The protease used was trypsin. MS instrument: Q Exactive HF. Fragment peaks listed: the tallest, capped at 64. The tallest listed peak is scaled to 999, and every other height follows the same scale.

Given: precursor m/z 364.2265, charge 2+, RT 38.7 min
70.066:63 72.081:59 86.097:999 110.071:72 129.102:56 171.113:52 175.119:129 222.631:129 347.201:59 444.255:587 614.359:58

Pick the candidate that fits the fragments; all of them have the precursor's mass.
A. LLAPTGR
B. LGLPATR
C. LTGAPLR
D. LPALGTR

LGLPATR, listed as B.

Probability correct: 0.99
Assignments: 70.066 is imm(P) | 86.097 is imm(L/I) | 171.113 is b2 | 175.119 is y1 | 222.631 is y4 2+ | 347.201 is y3 | 444.255 is y4 | 614.359 is y6